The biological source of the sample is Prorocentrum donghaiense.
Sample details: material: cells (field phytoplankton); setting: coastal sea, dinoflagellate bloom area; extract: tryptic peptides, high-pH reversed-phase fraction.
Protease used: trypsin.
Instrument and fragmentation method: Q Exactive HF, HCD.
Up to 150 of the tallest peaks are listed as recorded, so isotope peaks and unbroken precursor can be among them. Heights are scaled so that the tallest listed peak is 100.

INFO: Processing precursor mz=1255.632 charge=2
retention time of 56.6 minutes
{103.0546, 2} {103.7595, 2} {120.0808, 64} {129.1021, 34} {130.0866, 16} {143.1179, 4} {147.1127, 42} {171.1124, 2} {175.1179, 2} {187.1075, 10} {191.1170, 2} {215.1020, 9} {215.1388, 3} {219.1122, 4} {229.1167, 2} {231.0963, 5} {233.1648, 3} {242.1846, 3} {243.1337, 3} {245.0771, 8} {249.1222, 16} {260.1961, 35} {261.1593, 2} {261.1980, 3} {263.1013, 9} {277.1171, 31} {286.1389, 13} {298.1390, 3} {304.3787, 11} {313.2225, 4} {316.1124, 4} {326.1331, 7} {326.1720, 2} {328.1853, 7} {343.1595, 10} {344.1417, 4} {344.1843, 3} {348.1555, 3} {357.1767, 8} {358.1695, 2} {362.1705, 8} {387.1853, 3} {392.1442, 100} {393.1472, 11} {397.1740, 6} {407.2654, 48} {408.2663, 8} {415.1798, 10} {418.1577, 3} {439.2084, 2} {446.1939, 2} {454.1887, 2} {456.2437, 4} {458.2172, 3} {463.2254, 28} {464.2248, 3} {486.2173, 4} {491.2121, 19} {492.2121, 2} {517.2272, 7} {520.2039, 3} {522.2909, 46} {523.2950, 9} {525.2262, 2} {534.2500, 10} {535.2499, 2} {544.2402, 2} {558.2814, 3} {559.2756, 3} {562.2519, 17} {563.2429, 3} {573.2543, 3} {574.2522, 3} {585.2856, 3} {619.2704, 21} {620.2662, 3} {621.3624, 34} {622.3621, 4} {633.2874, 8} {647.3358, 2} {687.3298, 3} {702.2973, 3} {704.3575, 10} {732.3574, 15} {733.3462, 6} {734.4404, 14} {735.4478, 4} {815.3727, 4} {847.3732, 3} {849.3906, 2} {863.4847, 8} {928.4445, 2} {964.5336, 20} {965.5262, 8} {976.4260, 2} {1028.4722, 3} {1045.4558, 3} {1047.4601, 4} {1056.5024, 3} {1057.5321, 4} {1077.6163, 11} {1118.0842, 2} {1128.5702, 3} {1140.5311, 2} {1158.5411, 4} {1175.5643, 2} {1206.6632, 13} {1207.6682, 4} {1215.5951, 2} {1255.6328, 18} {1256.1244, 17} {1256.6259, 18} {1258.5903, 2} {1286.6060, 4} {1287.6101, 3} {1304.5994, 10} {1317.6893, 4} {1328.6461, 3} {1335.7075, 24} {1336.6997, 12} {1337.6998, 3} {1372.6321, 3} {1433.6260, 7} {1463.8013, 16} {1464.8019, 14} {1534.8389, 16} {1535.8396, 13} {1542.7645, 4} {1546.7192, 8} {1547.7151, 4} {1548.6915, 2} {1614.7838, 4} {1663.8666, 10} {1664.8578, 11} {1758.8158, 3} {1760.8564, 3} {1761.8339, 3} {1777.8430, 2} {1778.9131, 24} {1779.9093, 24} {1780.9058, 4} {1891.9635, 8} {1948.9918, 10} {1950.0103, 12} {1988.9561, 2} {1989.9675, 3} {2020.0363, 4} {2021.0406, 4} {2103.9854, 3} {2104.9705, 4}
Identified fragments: 120.0808 imm F | 129.1021 y1-H2O | 130.0866 y1-NH3 | 143.1179 VA-CO internal | 147.1127 y1 | 171.1124 VA internal | 187.1075 DV-CO internal | 215.1020 DV internal | 215.1388 LT internal | 229.1167 ID internal | 231.0963 TE internal | 233.1648 FL-CO internal | 242.1846 y2-H2O | 243.1337 EL internal | 245.0771 ED internal | 249.1222 a2 | 260.1961 y2 | 261.1593 FL internal | 261.1980 y2 iso1 | 263.1013 DF internal | 277.1171 b2 | 286.1389 DVA internal | 316.1124 DEA internal | 326.1331 EDV-H2O internal | 328.1853 IVD internal | 343.1595 DVAG internal | 344.1417 EDV internal | 357.1767 AGID internal | 362.1705 VDF internal | 387.1853 KEE internal | 392.1442 b3 | 393.1472 b3 iso1 | 407.2654 y3 | 408.2663 y3 iso1 | 415.1798 EDVA internal | 491.2121 b4 | 492.2121 b4 iso1 | 522.2909 y4 | 523.2950 y4 iso1 | 544.2402 b5-H2O | 562.2519 b5 | 619.2704 b6 | 621.3624 y5 | 622.3621 y5 iso1 | 704.3575 a7 | 732.3574 b7 | 734.4404 y6 | 735.4478 y6 iso1 | 815.3727 b15-H2O++ | 847.3732 b8 | 863.4847 y7 | 964.5336 y8 | 976.4260 b9 | 1047.4601 b10 | 1077.6163 y9 | 1158.5411 b11-NH3 | 1175.5643 b11 | 1206.6632 y10 | 1207.6682 y10 iso1 | 1255.6328 prec++ | 1256.1244 prec++ iso1 | 1256.6259 prec++ iso2 | 1286.6060 b12-H2O | 1287.6101 b12-H2O iso1 | 1304.5994 b12 | 1317.6893 y11-H2O | 1335.7075 y11 | 1336.6997 y11 iso1 | 1337.6998 y11 iso2 | 1433.6260 b13 | 1463.8013 y12 | 1464.8019 y12 iso1 | 1534.8389 y13 | 1535.8396 y13 iso1 | 1546.7192 b14 | 1547.7151 b14 iso1 | 1663.8666 y14 | 1664.8578 y14 iso1 | 1758.8158 b16-H2O | 1760.8564 y15-H2O | 1778.9131 y15 | 1779.9093 y15 iso1 | 1780.9058 y15 iso2 | 1891.9635 y16 | 1948.9918 y17 | 1950.0103 y17 iso1 | 1988.9561 b18 | 1989.9675 b18 iso1 | 2020.0363 y18 | 2021.0406 y18 iso1 | 2103.9854 b19
Assignment: FEDVAGIDEAKEELTEIVDFLK (high, 99%)
Monoisotopic mass: 2509.2476 Da | Intensity explained: 83% | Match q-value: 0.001 | Neutral mass: 2509.249 Da